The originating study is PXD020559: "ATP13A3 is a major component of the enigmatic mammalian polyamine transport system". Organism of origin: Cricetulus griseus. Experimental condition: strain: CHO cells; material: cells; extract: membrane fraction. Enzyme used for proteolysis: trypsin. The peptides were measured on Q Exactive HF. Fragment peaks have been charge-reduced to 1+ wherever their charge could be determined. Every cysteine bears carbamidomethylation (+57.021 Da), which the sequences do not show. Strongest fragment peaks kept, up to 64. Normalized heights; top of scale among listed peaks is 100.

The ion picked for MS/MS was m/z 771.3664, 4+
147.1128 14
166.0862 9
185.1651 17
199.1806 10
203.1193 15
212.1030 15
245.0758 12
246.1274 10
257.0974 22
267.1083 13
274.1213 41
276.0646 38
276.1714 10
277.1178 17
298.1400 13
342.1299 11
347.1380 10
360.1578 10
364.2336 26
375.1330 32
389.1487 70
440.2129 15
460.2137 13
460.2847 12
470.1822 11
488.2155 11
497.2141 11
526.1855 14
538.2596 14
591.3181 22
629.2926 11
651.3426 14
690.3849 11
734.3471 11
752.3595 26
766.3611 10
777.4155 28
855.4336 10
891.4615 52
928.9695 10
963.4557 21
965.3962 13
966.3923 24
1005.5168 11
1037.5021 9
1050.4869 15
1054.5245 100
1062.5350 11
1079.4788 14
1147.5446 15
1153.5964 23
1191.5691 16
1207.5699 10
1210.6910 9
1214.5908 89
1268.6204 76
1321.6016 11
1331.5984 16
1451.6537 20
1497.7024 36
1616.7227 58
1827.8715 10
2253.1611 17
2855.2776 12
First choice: ILHEDGSPNLDFKPEDQPHFDIKDEF
Assignment confidence: 90%
Modifications: none | Elemental formula: C139H200N34O46 | Theoretical neutral mass: 3081.4356 Da | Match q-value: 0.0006 | Observed mass: 3081.436 Da | Residues the ladder does not order: I1-H3, E4-S7, P8-N9, L10-D11, F12-K13, P14-Q17, H19-F20, K23-E25
Peak identities: y1 +F = 166.09; y4 +KDE = 538.26; y5 +I = 651.34; y6 +D = 766.36; y8 +HF = 1050.49; y9 +P = 1147.54; y13 = 1616.72; b3 +ILH = 364.23; b7 = 752.36; b9 +PN = 963.46; b11 +LD = 1191.57; y2-H2O = 277.12; y10-H2O²⁺ = 629.29; b7-H2O = 734.35; b12-NH3 = 1321.60; b21-H2O²⁺ = 1207.57; a2 = 199.18; int. PED = 342.13; int. PNLD = 440.21; int. PHFD = 497.21